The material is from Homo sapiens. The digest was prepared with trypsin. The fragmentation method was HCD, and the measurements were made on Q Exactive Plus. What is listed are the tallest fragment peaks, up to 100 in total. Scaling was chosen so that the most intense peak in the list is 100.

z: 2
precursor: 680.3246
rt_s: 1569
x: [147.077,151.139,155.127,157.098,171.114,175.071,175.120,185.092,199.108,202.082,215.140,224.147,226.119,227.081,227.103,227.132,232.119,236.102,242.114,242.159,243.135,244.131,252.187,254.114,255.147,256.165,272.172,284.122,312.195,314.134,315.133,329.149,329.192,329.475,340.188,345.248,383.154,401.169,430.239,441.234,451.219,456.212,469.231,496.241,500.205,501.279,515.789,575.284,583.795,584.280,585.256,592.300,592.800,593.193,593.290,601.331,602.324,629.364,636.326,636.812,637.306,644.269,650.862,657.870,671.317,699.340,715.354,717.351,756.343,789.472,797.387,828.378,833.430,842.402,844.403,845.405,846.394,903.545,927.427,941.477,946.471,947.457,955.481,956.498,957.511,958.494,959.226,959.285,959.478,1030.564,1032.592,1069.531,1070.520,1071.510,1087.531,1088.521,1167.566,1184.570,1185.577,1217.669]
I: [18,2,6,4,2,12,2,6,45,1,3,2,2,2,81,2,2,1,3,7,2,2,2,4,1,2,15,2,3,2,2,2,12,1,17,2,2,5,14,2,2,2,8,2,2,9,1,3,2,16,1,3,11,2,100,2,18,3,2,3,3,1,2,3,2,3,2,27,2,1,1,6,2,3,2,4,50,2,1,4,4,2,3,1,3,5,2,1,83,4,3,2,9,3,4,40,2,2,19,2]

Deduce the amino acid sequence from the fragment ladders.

Neutral precursor mass: 1358.635 Da, from m/z 680.3246 at charge 2+.

y series, reading in from the C-terminus, initial value water plus a proton (19.018):
y1 155.127: +136.109 = K(+8.01)
y2 242.159: +87.032 = S
y3 329.192: +87.033 = S
y4 430.239: +101.047 = T
y5 501.279: +71.040 = A
y6 602.324: +101.045 = T
y7 717.351: +115.027 = D
y8 846.394: +129.043 = E
y9 959.478: +113.084 = L/I
y10 1088.521: +129.043 = E
y11 1185.577: +97.056 = P
Remaining mass between the last y ion and MH+: 174.06 = a mass that would fit A + C, or S + S

b series, read from the N-terminus, beginning at a proton (1.007):
b2 175.071: +174.064 = a mass that would fit A + C, or S + S
b4 401.169: +226.098 = a mass that would fit E + P

So far the sequence reads [gap 174.064]PELEDTATSSK(+8), with masses in place of the unread parts. Leu and Ile weigh the same, so both are written L.

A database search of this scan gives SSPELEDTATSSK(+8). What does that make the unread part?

174.064 Da is SS, whose residues add up to 174.064.
Total: 1358.629 Da calculated, 1358.635 Da from the precursor.

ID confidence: 0.99
Peak identities:
  147.077 a2
  155.127 y1
  157.098 internal-SP-CO
  175.071 b2
  185.092 internal-SP
  199.108 internal-PE-CO
  215.140 internal-EL-CO
  224.147 y2-H2O
  227.103 internal-PE
  242.159 y2
  243.135 internal-EL
  244.131 a3
  254.114 b3-H2O
  314.134 internal-SPE
  329.192 y3
  340.188 internal-PEL
  383.154 b4-H2O
  401.169 b4
  430.239 y4
  469.231 internal-PELE
  496.241 b5-H2O
  501.279 y5
  584.280 y11-H2O(2+)
  593.290 y11(2+)
  602.324 y6
  636.812 y12(2+)
  671.317 precursor-H2O(2+)
  699.340 y7-H2O
  717.351 y7
  828.378 y8-H2O
  846.394 y8
  959.478 y9
  1070.520 y10-H2O
  1088.521 y10
  1167.566 y11-H2O
  1185.577 y11